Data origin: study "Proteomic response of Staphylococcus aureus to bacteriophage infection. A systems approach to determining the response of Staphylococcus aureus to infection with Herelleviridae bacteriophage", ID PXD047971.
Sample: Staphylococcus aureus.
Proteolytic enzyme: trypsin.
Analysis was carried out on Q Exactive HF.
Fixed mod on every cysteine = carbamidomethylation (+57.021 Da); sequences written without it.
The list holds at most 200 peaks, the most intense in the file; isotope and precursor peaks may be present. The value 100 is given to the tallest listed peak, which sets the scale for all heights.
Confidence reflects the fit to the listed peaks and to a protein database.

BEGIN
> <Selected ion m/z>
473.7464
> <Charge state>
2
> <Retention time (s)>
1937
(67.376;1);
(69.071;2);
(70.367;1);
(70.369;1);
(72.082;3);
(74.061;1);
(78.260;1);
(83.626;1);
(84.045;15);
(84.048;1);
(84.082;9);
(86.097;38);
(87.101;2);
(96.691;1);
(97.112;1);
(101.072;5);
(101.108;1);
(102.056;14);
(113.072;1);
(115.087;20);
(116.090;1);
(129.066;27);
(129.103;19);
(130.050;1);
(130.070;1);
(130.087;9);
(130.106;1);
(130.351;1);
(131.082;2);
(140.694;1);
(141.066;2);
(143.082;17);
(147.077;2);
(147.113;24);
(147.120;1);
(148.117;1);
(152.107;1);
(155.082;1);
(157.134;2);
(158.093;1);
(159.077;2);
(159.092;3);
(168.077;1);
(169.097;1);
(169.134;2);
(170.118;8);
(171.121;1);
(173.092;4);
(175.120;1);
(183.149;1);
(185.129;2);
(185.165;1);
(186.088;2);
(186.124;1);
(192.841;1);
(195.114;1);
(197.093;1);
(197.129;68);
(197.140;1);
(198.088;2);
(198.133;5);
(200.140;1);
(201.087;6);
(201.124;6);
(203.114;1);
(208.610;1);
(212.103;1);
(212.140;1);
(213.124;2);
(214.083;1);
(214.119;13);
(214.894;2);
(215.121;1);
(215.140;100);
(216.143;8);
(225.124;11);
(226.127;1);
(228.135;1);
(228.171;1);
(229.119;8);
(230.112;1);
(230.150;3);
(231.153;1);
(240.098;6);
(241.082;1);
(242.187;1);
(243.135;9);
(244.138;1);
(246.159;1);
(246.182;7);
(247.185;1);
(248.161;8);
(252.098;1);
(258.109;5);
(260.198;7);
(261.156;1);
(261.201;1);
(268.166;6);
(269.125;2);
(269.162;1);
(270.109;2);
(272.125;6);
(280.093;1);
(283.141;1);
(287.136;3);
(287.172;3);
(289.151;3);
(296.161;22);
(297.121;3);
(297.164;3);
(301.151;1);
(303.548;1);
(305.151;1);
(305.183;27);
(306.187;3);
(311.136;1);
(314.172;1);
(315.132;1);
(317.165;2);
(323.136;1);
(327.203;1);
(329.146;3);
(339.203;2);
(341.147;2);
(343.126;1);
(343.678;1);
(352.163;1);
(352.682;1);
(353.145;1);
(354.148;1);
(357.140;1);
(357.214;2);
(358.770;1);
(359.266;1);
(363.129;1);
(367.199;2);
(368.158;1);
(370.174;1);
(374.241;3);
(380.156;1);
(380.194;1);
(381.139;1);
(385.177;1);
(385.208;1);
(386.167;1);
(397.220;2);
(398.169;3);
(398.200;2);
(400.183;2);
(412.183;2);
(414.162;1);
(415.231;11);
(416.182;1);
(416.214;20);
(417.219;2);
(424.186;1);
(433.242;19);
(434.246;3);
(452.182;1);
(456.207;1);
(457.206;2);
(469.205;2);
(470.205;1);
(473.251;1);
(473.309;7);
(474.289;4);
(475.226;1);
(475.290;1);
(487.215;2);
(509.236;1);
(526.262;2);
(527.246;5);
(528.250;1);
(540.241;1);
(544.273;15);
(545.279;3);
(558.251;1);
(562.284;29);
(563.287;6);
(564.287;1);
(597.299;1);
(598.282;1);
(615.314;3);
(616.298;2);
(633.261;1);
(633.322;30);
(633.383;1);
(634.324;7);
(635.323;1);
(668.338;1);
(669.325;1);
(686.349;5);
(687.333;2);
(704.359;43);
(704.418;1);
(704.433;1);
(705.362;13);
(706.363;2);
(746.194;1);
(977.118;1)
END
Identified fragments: y_1 +K = 147.113, y_2 +T = 248.161, y_3 +G = 305.183, y_4 +Q = 433.242, y_5 +E = 562.284, y_6 +A = 633.322, y_6++ = 317.165, y_7 +A = 704.359, y_7++ = 352.682, b_2 +EI = 243.135, b_3 +A = 314.172, b_4 +A = 385.208, y_1-H2O = 129.103, y_1-NH3 = 130.087, y_2-H2O = 230.150, y_3-H2O = 287.172, y_4-H2O = 415.231, y_4-NH3 = 416.214, y_4-NH3++ = 208.610, y_5-H2O = 544.273, y_6-H2O = 615.314, y_6-NH3 = 616.298, y_7-H2O = 686.349, y_7-NH3 = 687.333, y_7-H2O++ = 343.678, b_2-H2O = 225.124, b_3-H2O = 296.161, b_4-H2O = 367.199, a_1 = 102.056, a_2 = 215.140, a_4 = 357.214, AA-CO internal = 115.087, GT-CO internal = 131.082, GT-H2O internal = 141.066, AA internal = 143.082, IA-CO internal = 157.134, QG-CO internal = 158.093, GT internal = 159.077, AE-CO internal = 173.092, IA internal = 185.129, QG internal = 186.088, AE internal = 201.087, EQ-CO internal = 230.112, EQ-H2O internal = 240.098, EQ internal = 258.109, QGT-H2O internal = 269.125, AAE internal = 272.125, QGT internal = 287.136, EQG-H2O internal = 297.121, AEQ-H2O internal = 311.136, EQG internal = 315.132, AEQ internal = 329.146, AEQG internal = 386.167, AAEQ internal = 400.183, T immonium = 74.061, E-H2O immonium = 84.045, K-NH3 immonium = 84.082, L/I immonium = 86.097, Q immonium = 101.072, K immonium = 101.108, L/I immonium isotope = 87.101, AA-CO internal isotope = 116.090, y_1 isotope = 148.117, a_2 isotope = 216.143, b_2-H2O isotope = 226.127, y_2-H2O isotope = 231.153, b_2 isotope = 244.138, b_3-H2O isotope = 297.164, y_3 isotope = 306.187, y_4-NH3 isotope = 417.219, y_4 isotope = 434.246, y_5-H2O isotope = 545.279, y_5 isotope = 563.287, y_5 2nd isotope = 564.287, y_6 isotope = 634.324, y_6 2nd isotope = 635.323, y_7 isotope = 705.362, y_7 2nd isotope = 706.363
Sequences that fit: {"EIAAEQGTK": "near certain, 99%"}
Calculated mass: 945.4767 Da
Share of listed intensity explained: 69%
Bond coverage: 7 of 8